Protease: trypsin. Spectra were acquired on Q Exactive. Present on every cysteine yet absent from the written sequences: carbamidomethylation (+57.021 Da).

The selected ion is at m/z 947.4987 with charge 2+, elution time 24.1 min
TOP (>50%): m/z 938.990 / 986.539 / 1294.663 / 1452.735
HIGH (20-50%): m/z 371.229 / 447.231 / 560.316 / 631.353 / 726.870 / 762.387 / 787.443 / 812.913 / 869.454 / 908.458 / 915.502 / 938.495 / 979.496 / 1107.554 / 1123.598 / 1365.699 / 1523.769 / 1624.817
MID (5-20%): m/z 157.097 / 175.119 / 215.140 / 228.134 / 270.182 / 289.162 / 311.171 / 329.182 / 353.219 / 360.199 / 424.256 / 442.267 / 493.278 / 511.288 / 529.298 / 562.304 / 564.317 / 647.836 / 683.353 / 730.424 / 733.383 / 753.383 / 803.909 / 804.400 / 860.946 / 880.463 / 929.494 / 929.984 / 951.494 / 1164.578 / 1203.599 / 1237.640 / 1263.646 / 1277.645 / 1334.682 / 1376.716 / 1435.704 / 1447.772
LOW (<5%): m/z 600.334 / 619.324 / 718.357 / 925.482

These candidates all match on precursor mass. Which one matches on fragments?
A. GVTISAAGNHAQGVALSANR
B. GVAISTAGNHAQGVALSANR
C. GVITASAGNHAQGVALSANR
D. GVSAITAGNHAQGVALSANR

Select C (GVITASAGNHAQGVALSANR). How many b and y ions match? 32 for A, 30 for B, 38 for C and 29 for D.

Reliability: 0.99
Labelled peaks: 157.097 is b(2) | 175.119 is y(1) | 215.140 is internal IT | 228.134 is internal GVA | 270.182 is b(3) | 289.162 is y(2) | 353.219 is b(4)-H2O | 360.199 is y(3) | 371.229 is b(4) | 424.256 is b(5)-H2O | 442.267 is b(5) | 447.231 is y(4) | 511.288 is b(6)-H2O | 529.298 is b(6) | 560.316 is y(5) | 562.304 is y(11)^2 | 600.334 is b(7) | 619.324 is y(12)^2 | 631.353 is y(6) | 647.836 is y(13)^2 | 683.353 is y(14)^2 | 718.357 is y(15)-NH3^2 | 726.870 is y(15)^2 | 730.424 is y(7) | 753.383 is b(9)-H2O | 762.387 is y(16)^2 | 787.443 is y(8) | 803.909 is y(17)-H2O^2 | 804.400 is y(17)-NH3^2 | 812.913 is y(17)^2 | 860.946 is y(18)-NH3^2 | 869.454 is y(18)^2 | 880.463 is a(10) | 908.458 is b(10) | 915.502 is y(9) | 938.495 is p-H2O^2 | 938.990 is p-NH3^2 | 951.494 is a(11) | 979.496 is b(11) | 986.539 is y(10) | 1107.554 is b(12) | 1123.598 is y(11) | 1164.578 is b(13) | 1237.640 is y(12) | 1263.646 is b(14) | 1277.645 is y(13)-NH3 | 1294.663 is y(13) | 1334.682 is b(15) | 1365.699 is y(14) | 1435.704 is y(15)-NH3 | 1447.772 is b(16) | 1452.735 is y(15) | 1523.769 is y(16) | 1624.817 is y(17)